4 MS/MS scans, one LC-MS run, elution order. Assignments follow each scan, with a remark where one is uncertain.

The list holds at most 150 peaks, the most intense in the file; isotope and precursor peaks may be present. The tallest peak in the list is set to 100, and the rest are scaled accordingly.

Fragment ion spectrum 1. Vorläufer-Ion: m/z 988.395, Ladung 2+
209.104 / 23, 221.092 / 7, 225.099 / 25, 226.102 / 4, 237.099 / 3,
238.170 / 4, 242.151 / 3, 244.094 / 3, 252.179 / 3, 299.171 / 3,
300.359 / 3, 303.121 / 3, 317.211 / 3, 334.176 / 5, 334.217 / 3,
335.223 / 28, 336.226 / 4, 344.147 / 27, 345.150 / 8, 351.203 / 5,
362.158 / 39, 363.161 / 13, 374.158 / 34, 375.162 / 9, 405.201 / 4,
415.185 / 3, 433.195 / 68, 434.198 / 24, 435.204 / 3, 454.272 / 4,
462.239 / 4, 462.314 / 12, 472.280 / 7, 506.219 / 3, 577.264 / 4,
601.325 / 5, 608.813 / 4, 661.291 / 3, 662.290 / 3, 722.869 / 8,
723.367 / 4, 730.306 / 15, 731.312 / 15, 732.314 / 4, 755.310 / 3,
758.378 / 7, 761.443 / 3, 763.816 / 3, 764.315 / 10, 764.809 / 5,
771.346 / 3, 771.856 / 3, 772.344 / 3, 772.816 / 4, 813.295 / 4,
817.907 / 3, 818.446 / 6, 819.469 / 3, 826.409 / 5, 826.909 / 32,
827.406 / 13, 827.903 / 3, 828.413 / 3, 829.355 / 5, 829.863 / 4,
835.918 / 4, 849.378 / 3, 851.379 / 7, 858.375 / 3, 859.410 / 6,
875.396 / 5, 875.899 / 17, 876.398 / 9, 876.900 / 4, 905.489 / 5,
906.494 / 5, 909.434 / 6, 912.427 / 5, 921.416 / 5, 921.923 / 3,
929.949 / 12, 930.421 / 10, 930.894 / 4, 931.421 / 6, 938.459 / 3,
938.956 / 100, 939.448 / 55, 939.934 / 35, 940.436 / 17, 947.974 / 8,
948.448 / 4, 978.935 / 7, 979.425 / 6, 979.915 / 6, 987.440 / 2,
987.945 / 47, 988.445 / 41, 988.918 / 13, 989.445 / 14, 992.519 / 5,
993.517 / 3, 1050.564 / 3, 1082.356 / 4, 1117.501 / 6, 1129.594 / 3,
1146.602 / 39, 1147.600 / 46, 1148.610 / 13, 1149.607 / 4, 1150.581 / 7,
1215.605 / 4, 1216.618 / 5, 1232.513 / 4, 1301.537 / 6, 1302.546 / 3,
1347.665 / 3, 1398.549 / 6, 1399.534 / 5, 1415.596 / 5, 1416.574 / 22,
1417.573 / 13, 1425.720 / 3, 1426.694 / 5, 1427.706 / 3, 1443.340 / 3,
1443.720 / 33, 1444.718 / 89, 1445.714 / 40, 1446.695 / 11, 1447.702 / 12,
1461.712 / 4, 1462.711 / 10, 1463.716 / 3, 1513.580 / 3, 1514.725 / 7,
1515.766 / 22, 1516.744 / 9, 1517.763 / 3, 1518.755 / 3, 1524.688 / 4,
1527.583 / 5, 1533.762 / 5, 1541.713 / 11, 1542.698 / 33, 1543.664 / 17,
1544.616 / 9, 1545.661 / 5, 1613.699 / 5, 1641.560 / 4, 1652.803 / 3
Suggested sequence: YGLQDS[Phospho]DEEEEEHPSK[Label:2H(4)], probability 0.90
Chemical formula: C78H111[2H]4N20O38P
Bonds covered: 11 of 15
From protein: Nuclear pore complex protein Nup98-Nup96 (NUP98, P52948)
Annotated peaks: 221.09 = b2, 238.17 = y2, 317.21 = y3-H2O, 334.18 = b3, 335.22 = y3, 336.23 = y3+i, 454.27 = y4-H2O, 462.24 = b4, 472.28 = y4, 577.26 = b5, 601.33 = y5, 772.82 = y13-H3PO4^2, 813.30 = y13-NH3^2, 829.36 = y14-H3PO4^2, 829.86 = y14-H3PO4^2+i, 859.41 = y7, 1117.50 = y9, 1232.51 = y10, 1301.54 = y11-H3PO4, 1302.55 = y11-H3PO4+i, 1399.53 = y11, 1416.57 = y12-H3PO4, 1417.57 = y12-H3PO4+i, 1544.62 = y13-H3PO4, 1641.56 = b13

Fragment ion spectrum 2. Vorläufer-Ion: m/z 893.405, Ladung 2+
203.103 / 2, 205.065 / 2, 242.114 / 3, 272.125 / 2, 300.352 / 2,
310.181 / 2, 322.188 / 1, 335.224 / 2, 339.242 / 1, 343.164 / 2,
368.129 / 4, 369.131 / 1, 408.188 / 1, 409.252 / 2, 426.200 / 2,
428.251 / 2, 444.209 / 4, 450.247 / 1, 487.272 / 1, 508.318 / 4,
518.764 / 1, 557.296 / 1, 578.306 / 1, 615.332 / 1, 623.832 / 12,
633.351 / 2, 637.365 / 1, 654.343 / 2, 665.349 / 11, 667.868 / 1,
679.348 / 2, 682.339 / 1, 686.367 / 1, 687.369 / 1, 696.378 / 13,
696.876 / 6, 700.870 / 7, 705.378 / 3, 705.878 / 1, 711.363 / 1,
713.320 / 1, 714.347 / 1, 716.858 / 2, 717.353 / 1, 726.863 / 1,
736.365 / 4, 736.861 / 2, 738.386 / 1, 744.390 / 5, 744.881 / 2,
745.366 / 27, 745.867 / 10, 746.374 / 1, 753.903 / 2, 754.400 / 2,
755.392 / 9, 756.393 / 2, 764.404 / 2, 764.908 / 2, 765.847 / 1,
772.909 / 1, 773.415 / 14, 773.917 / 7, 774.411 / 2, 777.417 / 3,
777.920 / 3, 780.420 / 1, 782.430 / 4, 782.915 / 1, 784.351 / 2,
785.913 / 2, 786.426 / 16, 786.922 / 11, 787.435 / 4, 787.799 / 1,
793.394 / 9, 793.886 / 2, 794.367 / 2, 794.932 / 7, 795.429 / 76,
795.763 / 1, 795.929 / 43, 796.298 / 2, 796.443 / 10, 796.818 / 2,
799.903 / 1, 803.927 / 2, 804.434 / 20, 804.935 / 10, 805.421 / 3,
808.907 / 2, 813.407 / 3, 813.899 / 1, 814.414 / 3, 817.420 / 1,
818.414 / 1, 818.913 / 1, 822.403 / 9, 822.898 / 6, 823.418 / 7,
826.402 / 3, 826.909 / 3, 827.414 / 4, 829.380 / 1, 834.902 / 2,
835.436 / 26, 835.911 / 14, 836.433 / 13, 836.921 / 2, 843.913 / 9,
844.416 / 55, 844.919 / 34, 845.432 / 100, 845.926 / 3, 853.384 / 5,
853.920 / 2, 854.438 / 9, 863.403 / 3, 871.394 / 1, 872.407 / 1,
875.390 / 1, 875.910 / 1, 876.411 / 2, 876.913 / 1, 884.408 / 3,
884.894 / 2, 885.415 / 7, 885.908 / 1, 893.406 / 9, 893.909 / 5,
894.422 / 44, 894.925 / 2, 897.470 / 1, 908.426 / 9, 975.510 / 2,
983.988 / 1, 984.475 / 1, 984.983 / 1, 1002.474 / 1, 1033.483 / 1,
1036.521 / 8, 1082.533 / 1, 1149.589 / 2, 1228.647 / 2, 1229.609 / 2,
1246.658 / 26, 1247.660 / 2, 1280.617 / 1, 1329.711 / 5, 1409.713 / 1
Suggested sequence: TPGS[Phospho]R[Label:13C(6)]QAS[Phospho]PTEVVER[Label:13C(6)], probability 0.60; TPGS[Phospho]R[Label:13C(6)]QASPT[Phospho]EVVER[Label:13C(6)], probability 0.25
The doubt is over which residue is modified.
From protein: Pumilio homolog 2 (PUM2, Q8TB72)
Annotated peaks (first sequence): 310.18 = y2, 409.25 = y3, 487.27 = b5-H3PO4, 508.32 = y4, 615.33 = b6-H3PO4, 633.35 = y11-H3PO4^2, 637.37 = y5, 682.34 = y11^2, 686.37 = b7-H3PO4, 713.32 = b6, 716.86 = y12-H3PO4^2, 717.35 = y12-H3PO4^2+i, 745.37 = y13-H3PO4^2, 745.87 = y13-H3PO4^2+i, 746.37 = y13-H3PO4^2+2i, 765.85 = y12^2, 784.35 = b7, 793.89 = y14-H3PO4^2, 794.37 = y13^2, 844.42 = p-H3PO4^2, 844.92 = p-H3PO4^2+i, 853.38 = b8-H3PO4, 884.41 = p-H2O^2, 884.89 = p-NH3^2, 893.41 = p^2, 893.91 = p^2+i, 975.51 = y9-H3PO4, 984.48 = y8-H2O, 1002.47 = y8

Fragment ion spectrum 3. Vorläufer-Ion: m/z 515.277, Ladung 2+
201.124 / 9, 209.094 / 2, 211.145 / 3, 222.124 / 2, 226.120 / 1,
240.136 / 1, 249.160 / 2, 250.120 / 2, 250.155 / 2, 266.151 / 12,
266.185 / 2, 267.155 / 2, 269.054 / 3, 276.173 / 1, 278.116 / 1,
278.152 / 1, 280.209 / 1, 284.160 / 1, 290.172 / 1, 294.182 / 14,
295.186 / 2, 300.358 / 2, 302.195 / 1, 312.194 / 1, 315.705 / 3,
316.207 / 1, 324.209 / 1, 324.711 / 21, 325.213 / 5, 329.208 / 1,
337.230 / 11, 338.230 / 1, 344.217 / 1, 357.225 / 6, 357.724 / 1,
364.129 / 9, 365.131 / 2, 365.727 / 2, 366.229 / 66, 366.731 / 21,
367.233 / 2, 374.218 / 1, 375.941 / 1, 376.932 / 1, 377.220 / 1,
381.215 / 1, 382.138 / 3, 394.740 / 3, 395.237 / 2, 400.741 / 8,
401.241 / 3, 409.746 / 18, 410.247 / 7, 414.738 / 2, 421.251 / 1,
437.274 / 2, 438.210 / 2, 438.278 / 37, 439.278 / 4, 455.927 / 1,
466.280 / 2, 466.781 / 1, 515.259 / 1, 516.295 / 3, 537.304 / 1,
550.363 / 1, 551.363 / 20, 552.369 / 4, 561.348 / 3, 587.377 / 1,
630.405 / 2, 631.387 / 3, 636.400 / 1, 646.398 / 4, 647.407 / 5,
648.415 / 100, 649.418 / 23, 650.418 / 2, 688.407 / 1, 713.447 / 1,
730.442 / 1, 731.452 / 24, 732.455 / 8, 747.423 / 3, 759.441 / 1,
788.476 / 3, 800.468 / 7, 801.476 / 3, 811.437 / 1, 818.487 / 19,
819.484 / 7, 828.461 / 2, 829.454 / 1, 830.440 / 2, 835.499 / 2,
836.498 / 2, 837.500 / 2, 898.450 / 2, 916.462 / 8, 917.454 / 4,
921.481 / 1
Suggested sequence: IST[Phospho]PLTGVR[Label:13C(6)], probability 0.99
Chemical formula: C35[13C]6H75N12O16P
Bonds covered: 7 of 8
From protein: Retinoblastoma-like protein 2 (RBL2, Q08999)
Annotated peaks: 201.12 = b2, 211.15 = PL internal, 269.05 = ST[Phospho] internal, 280.21 = y2, 284.16 = b3-H3PO4, 294.18 = PLT-H2O internal, 295.19 = PLT-H2O internal+i, 312.19 = PLT internal, 315.71 = y6-H2O^2, 316.21 = y6-H2O^2+i, 324.71 = y6^2, 325.21 = y6^2+i, 337.23 = y3, 338.23 = y3+i, 364.13 = b3-H2O, 365.13 = b3-H2O+i, 366.23 = y7-H3PO4^2, 366.73 = y7-H3PO4^2+i, 367.23 = y7-H3PO4^2+2i, 381.22 = b4-H3PO4, 382.14 = b3, 409.75 = y8-H3PO4^2, 410.25 = y8-H3PO4^2+i, 421.25 = y4-NH3, 438.28 = y4, 439.28 = y4+i, 551.36 = y5, 552.37 = y5+i, 630.41 = y6-H2O, 631.39 = y6-NH3, 648.42 = y6, 649.42 = y6+i, 650.42 = y6+2i, 731.45 = y7-H3PO4, 732.46 = y7-H3PO4+i, 818.49 = y8-H3PO4, 819.48 = y8-H3PO4+i, 898.45 = y8-H2O, 916.46 = y8

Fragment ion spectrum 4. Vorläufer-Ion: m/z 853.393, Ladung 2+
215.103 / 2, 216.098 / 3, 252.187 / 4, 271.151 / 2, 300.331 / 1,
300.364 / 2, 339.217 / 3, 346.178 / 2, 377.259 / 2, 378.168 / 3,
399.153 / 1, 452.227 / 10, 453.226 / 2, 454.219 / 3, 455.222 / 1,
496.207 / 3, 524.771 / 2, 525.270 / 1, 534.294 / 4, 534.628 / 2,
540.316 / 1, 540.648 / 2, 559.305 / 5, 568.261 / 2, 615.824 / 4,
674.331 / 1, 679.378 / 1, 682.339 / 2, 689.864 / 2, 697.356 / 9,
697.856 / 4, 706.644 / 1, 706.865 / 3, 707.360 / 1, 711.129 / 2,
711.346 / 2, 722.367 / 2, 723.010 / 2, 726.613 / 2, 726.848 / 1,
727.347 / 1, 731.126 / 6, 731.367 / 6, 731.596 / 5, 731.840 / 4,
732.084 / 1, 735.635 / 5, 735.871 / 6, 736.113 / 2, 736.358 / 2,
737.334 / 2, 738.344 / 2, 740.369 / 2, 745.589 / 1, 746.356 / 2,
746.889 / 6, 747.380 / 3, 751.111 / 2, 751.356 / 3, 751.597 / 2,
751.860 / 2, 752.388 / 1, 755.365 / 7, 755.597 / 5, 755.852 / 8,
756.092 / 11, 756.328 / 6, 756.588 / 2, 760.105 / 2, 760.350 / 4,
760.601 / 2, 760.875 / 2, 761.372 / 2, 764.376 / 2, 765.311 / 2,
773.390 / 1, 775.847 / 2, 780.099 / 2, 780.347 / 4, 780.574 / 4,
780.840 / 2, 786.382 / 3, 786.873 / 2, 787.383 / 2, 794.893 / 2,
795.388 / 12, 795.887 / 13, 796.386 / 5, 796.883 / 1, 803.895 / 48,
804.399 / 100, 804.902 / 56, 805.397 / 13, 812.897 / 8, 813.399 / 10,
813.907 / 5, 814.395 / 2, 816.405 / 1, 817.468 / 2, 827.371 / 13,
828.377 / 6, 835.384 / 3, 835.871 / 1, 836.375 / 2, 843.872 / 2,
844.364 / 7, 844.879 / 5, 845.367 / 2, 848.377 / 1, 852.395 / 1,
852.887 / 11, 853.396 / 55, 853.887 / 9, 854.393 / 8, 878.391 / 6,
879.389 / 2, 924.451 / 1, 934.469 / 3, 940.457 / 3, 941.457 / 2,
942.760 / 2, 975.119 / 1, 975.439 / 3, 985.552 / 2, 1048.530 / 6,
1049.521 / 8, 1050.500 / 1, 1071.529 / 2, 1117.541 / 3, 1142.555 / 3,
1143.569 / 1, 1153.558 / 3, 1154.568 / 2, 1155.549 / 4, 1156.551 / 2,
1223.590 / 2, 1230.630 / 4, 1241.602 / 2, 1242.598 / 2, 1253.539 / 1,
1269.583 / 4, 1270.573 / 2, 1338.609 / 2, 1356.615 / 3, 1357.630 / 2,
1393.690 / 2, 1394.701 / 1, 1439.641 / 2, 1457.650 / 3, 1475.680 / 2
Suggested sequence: DVYLS[Phospho]PR[Label:13C(6)]DDGYSTK[Label:2H(4)], probability 0.99
Chemical formula: C64[13C]6H103[2H]4N18O29P
Bonds covered: 8 of 13
Annotated peaks: 215.10 = b2, 252.19 = y2, 339.22 = y3, 378.17 = b3, 524.77 = y9^2, 525.27 = y9^2+i, 559.31 = y5, 615.82 = y11-H3PO4^2, 674.33 = y6, 697.36 = y12-H3PO4^2, 697.86 = y12-H3PO4^2+i, 737.33 = y12-H2O^2, 746.36 = y12^2, 746.89 = y13-H3PO4^2, 786.87 = y13-H2O^2, 795.89 = y13^2, 796.39 = y13^2+i, 796.88 = y13^2+2i, 804.40 = p-H3PO4^2, 804.90 = p-H3PO4^2+i, 805.40 = p-H3PO4^2+2i, 844.88 = p-NH3^2, 853.40 = p^2, 934.47 = b8-H3PO4, 1048.53 = y9, 1049.52 = b9-H3PO4, 1117.54 = y10-H3PO4, 1230.63 = y11-H3PO4, 1269.58 = b11-H3PO4, 1356.62 = b12-H3PO4, 1393.69 = y12-H3PO4, 1394.70 = y12-H3PO4+i, 1457.65 = b13-H3PO4

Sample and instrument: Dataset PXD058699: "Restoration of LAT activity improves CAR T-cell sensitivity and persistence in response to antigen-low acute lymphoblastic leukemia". The sample was sourced from Homo sapiens. The sample: strain: Jurkat (CD22BBz CAR clone) co-incubated with NALM6; material: cells; time: 15 min co-incubation; extract: phosphopeptides (TiO2 and Fe-NTA enrichment); fraction: high pH fraction 11. Digestion protease: trypsin. For these measurements the instrument was Q Exactive HF-X and fragmentation was done by HCD.